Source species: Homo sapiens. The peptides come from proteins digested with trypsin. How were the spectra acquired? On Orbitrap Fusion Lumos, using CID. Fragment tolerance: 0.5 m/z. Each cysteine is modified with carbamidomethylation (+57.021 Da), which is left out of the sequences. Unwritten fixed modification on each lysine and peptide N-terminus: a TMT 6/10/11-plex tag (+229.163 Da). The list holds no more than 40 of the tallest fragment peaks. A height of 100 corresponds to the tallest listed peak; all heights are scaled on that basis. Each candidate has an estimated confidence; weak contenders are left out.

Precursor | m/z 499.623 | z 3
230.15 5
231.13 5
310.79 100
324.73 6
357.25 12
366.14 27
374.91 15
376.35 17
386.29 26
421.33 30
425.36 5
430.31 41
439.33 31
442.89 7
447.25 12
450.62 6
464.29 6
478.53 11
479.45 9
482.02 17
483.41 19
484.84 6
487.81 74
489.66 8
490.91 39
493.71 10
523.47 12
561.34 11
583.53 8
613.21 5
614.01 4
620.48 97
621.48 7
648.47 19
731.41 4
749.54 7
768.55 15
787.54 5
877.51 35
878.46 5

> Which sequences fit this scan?
LM[+15.9949]ASTQPFK - confident, 99%

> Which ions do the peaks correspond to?
376.35 = y1; 523.47 = y2; 620.48 = y3; 310.79 = y3²⁺; 374.91 = y4²⁺; 425.36 = y5²⁺; 648.47 = b4; 324.73 = b4²⁺; 749.54 = b5; 877.51 = b6; 439.33 = b6²⁺; 487.81 = b7²⁺; 430.31 = b6-H2O²⁺; 561.34 = b3 or b8²⁺; 493.71 = p-H2O³⁺; 621.48 = y3 M+1; 878.46 = b6 M+1

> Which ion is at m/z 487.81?
m/z 487.81 represents b7²⁺, namely the first 7 residues (LMASTQP), charge 2+.